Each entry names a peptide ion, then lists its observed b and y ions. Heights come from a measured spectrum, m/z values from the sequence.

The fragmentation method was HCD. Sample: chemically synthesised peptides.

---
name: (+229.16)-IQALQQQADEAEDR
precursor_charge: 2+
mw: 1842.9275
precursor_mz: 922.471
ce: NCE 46
peaks:
- [175.119, 100, "y1"]
- [290.146, 39, "y2"]
- [343.254, 71, "b1"]
- [419.188, 4, "y3"]
- [471.313, 100, "b2"]
- [490.226, 23, "y4"]
- [542.350, 66, "b3"]
- [619.268, 29, "y5"]
- [655.434, 29, "b4"]
- [734.295, 3, "y6"]
- [783.493, 12, "b5"]
- [805.332, 3, "y7"]
- [911.551, 3, "b6"]
- [933.391, 1, "y8"]

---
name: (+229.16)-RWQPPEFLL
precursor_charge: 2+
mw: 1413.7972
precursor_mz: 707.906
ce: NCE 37
peaks:
- [132.102, 3, "y1"]
- [245.186, 10, "y2"]
- [386.271, 9, "b1"]
- [399.235, 19, "b4(2+)"]
- [447.761, 9, "b5(2+)"]
- [512.282, 100, "b6(2+)"]
- [585.817, 54, "b7(2+)"]
- [618.350, 2, "y5"]
- [642.359, 16, "b8(2+)"]
- [700.409, 21, "b3"]
- [715.403, 18, "y6"]
- [797.462, 2, "b4"]
- [1023.557, 22, "b6"]
- [1170.626, 10, "b7"]

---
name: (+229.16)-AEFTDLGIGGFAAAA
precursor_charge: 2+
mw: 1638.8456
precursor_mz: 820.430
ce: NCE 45
peaks:
- [161.092, 6, "y2"]
- [301.207, 13, "b1"]
- [430.250, 29, "b2"]
- [577.318, 18, "b3"]
- [678.366, 11, "b4"]
- [793.393, 100, "b5"]
- [906.477, 23, "b6"]
- [962.494, 4, "y11"]
- [963.498, 81, "b7"]
- [1076.583, 4, "b8"]
- [1133.604, 5, "b9"]
- [1190.625, 6, "b10"]

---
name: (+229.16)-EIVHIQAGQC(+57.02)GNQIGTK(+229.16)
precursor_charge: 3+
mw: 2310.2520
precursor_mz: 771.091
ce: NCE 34
peaks:
- [354.716, 67, "b4(2+)"]
- [359.213, 5, "b1"]
- [376.276, 22, "y1"]
- [411.258, 13, "b5(2+)"]
- [472.297, 14, "b2"]
- [475.287, 59, "b6(2+)"]
- [477.323, 14, "y2"]
- [510.806, 27, "b7(2+)"]
- [534.345, 100, "y3"]
- [539.316, 19, "b8(2+)"]
- [571.365, 42, "b3"]
- [603.346, 24, "b9(2+)"]
- [647.429, 43, "y4"]
- [681.854, 3, "y11(2+)"]
- [683.361, 10, "b10(2+)"]
- [708.424, 45, "b4"]
- [711.872, 7, "b11(2+)"]
- [768.893, 24, "b12(2+)"]
- [775.488, 11, "y5"]
- [821.508, 23, "b5"]
- [832.922, 27, "b13(2+)"]
- [946.552, 19, "y7"]
- [949.567, 14, "b6"]
- [1020.604, 8, "b7"]
- [1077.625, 6, "b8"]
- [1106.583, 14, "y8"]
- [1205.684, 4, "b9"]
- [1234.641, 2, "y9"]
- [1291.663, 9, "y10"]
- [1362.700, 10, "y11"]
- [1490.758, 3, "y12"]

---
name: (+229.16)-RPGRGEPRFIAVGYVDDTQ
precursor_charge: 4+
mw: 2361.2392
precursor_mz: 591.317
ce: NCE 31
peaks:
- [147.076, 54, "y1"]
- [248.124, 16, "y2"]
- [348.727, 2, "b4(2+)"]
- [363.151, 1, "y3"]
- [377.238, 1, "b5(2+)"]
- [386.271, 1, "b1"]
- [441.759, 13, "b6(2+)"]
- [489.623, 2, "b11(3+)"]
- [490.285, 1, "b7(2+)"]
- [522.646, 6, "b12(3+)"]
- [541.653, 16, "b13(3+)"]
- [596.007, 52, "b14(3+)"]
- [629.030, 33, "b15(3+)"]
- [667.372, 57, "b16(3+)"]
- [705.715, 100, "b17(3+)"]
- [739.397, 16, "b18(3+)"]
- [811.976, 3, "b13(2+)"]
- [893.507, 5, "b14(2+)"]
- [1000.555, 1, "b16(2+)"]

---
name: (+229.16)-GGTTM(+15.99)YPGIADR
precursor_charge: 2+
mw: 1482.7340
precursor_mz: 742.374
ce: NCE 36
peaks:
- [175.119, 100, "y1"]
- [287.192, 10, "b1"]
- [290.146, 5, "y2"]
- [344.213, 8, "b2"]
- [361.183, 6, "y3"]
- [445.261, 11, "b3"]
- [474.267, 3, "y4"]
- [531.289, 4, "y5"]
- [546.308, 17, "b4"]
- [628.341, 26, "y6"]
- [693.344, 14, "b5"]
- [791.405, 11, "y7"]
- [856.407, 11, "b6"]
- [1010.481, 4, "b8"]
- [1309.630, 2, "b11"]

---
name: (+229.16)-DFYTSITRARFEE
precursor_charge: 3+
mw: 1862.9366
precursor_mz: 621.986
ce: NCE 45
peaks:
- [148.060, 15, "y1"]
- [345.197, 85, "b1"]
- [404.209, 3, "y6(2+)"]
- [424.171, 2, "y3"]
- [454.733, 2, "y7(2+)"]
- [492.266, 100, "b2"]
- [554.791, 2, "y9(2+)"]
- [580.273, 5, "y4"]
- [605.315, 2, "y10(2+)"]
- [607.324, 3, "b8(2+)"]
- [642.843, 2, "b9(2+)"]
- [651.310, 12, "y5"]
- [655.329, 37, "b3"]
- [686.846, 3, "y11(2+)"]
- [756.377, 14, "b4"]
- [760.381, 7, "y12(2+)"]
- [843.409, 10, "b5"]
- [956.493, 2, "b6"]

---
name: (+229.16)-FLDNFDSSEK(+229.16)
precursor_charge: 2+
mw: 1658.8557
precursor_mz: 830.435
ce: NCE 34
peaks:
- [376.276, 79, "y1"]
- [377.239, 71, "b1"]
- [490.323, 29, "b2"]
- [505.318, 14, "y2"]
- [592.350, 14, "y3"]
- [605.350, 100, "b3"]
- [679.382, 86, "y4"]
- [719.393, 14, "b4"]
- [794.409, 21, "y5"]
- [866.461, 7, "b5"]
- [941.478, 7, "y6"]
- [981.488, 21, "b6"]
- [1055.521, 21, "y7"]
- [1170.548, 7, "y8"]
- [1283.632, 7, "y9"]

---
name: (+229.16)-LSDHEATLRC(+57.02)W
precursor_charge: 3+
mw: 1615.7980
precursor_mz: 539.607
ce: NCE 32
peaks:
- [205.097, 4, "y1"]
- [341.690, 41, "b4(2+)"]
- [343.254, 2, "b1"]
- [365.128, 3, "y2"]
- [406.211, 36, "b5(2+)"]
- [430.286, 2, "b2"]
- [441.730, 13, "b6(2+)"]
- [492.253, 4, "b7(2+)"]
- [521.229, 5, "y3"]
- [536.753, 5, "y8(2+)"]
- [545.313, 100, "b3"]
- [626.846, 3, "b9(2+)"]
- [634.313, 11, "y4"]
- [637.783, 2, "y10(2+)"]
- [682.372, 15, "b4"]
- [735.361, 35, "y5"]
- [806.398, 70, "y6"]
- [811.415, 1, "b5"]
- [935.440, 37, "y7"]